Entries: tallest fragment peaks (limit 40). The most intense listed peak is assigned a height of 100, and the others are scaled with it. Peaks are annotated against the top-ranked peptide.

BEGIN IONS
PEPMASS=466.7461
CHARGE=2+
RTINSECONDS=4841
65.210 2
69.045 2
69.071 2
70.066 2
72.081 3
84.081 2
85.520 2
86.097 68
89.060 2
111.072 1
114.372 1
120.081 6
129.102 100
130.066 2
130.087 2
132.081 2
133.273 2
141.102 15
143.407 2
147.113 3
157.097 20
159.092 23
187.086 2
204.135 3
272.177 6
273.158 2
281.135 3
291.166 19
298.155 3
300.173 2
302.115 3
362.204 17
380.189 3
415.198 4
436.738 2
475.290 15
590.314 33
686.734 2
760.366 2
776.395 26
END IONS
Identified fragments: 129.102 is a1; 86.097 is imm. L/I; 590.314 is y6; 776.395 is y7; 159.092 is imm. W; 157.097 is b1; 291.166 is y3; 362.204 is y4; 475.290 is y5; 415.198 is int WDL; 302.115 is int WD; 147.113 is y1; 380.189 is y7-NH3++; 204.135 is y2; 130.087 is y1-NH3; 84.081 is imm. K-NH3; 273.158 is y3-H2O
Ranked matches:
1. (carb)-IWDLASGK	confident, 99%
Modified residues: carbamylation on the N-terminus
Molecular formula: C42H65N11O13
Calculated monoisotopic mass: 931.4763 Da
Cleavages seen: 7 of 7
From protein: Pleiotropic regulator 1 (PLRG1, O43660)
Protein positions: 230-237
Species: Homo sapiens

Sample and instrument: The analysed material came from Homo sapiens. Recorded for this sample: strain: U2OS; treatment: untreated; time: 0 h; extract: His10-SUMO-2 conjugate purification (denaturing). The peptides result from digestion with trypsin. The experiment used HCD for fragmentation.